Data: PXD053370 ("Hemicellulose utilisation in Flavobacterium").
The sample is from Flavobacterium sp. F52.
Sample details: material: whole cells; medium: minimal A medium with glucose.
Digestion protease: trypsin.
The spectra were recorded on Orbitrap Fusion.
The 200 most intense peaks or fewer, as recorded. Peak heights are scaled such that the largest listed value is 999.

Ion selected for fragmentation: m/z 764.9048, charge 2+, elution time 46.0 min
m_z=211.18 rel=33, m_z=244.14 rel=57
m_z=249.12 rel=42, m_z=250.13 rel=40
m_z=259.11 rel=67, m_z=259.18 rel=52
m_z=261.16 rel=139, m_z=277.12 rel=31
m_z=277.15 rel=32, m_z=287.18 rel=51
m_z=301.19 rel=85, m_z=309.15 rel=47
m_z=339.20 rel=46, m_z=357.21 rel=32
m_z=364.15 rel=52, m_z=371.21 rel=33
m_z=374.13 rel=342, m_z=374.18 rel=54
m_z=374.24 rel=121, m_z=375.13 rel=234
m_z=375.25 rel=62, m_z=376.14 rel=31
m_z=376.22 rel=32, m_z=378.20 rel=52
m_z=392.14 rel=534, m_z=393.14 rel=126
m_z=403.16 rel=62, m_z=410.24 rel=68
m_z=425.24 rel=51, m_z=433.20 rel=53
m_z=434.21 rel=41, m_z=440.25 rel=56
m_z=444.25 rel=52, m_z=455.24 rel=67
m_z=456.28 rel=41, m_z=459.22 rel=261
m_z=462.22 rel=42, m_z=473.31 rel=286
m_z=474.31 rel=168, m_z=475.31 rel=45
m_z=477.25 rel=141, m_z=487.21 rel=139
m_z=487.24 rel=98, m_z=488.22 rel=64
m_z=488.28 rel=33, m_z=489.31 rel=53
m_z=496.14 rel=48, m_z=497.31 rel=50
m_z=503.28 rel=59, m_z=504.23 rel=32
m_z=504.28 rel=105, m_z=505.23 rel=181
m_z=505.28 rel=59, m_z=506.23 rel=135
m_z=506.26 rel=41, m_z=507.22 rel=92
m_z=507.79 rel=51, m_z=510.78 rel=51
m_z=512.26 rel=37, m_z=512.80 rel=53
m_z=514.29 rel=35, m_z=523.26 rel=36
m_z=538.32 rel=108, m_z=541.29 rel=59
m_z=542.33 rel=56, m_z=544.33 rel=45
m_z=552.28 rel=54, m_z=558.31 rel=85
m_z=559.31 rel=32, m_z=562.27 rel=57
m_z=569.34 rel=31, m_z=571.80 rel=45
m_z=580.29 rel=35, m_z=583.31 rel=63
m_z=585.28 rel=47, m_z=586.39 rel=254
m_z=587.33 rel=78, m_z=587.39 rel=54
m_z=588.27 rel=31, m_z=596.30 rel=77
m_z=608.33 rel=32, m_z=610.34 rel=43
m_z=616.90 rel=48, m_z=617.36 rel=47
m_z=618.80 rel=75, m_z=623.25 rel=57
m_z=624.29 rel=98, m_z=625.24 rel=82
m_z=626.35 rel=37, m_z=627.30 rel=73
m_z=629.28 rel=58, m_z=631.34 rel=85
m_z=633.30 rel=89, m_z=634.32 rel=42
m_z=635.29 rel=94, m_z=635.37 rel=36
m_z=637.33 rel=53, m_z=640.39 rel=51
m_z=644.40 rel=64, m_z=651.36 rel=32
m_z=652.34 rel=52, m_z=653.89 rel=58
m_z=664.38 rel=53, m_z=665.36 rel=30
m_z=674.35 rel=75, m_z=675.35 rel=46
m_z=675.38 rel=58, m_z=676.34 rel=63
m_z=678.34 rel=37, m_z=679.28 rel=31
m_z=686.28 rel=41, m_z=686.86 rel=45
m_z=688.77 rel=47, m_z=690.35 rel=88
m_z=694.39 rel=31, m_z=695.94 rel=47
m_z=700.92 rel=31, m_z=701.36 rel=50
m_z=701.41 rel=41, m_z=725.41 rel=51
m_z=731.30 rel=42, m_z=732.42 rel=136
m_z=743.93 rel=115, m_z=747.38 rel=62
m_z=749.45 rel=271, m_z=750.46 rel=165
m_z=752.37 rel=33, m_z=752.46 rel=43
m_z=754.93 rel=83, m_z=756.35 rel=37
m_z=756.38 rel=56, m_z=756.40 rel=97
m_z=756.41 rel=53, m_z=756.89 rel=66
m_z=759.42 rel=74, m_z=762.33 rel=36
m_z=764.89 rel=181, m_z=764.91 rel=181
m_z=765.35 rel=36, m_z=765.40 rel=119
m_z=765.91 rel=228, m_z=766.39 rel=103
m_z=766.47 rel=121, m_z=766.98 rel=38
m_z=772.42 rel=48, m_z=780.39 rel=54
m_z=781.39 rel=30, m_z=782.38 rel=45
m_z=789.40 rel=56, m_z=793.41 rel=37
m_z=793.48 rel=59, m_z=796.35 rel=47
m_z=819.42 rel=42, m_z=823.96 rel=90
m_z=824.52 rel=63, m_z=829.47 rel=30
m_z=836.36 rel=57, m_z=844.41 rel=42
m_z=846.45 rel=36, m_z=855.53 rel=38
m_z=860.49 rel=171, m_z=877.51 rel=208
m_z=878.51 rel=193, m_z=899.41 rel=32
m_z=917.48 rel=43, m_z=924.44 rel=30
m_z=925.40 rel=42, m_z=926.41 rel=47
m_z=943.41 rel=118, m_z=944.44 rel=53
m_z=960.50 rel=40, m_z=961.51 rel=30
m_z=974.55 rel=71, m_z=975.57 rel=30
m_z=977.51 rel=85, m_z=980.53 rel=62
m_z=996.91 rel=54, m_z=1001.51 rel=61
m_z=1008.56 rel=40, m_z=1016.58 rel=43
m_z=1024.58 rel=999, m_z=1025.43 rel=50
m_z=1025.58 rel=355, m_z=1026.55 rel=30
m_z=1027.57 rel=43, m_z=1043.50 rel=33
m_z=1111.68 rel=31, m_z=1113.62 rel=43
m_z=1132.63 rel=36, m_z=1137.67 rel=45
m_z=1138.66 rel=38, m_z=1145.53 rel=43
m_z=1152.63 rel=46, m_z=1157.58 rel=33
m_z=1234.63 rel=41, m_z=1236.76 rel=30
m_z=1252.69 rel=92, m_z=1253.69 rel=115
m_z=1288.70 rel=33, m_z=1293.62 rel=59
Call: EFDIFQYLVLNK [very strong, 99%]
Calculated monoisotopic mass: 1527.7973 Da
Precursor error: -1.5 ppm
Matched intensity: 37%
Cleavages seen: 9 of 11
Residues the ladder does not order: E1-F2, N11-K12
Annotated peaks:
  1024.58 y8
  392.14 b3
  1025.58 y8+i
  374.13 b3-H2O
  473.31 y4
  749.45 y6
  586.39 y5
  877.51 y7
  505.23 b4
  764.91 precursor^2
  860.49 y7-NH3
  750.46 y6+i
  261.16 y2
  487.21 b4-H2O
  732.42 y6-NH3
  393.14 b3+i
  374.24 y3
  943.41 b7
  504.28 y8-NH3^2
  756.40 precursor-NH3^2
  1252.69 y10
  259.11 b2-H2O
  488.22 b4-H2O+i
  375.25 y3+i
  552.28 internal-IFQY
  587.39 y5+i
  512.80 y8^2
  364.15 a3
  926.41 b7-NH3
  1137.67 y9
  249.12 a2
  925.40 b7-H2O
  456.28 y4-NH3
  762.33 b6-H2O
  277.15 internal-YL
  357.21 y3-NH3
  277.12 b2
  569.34 y9^2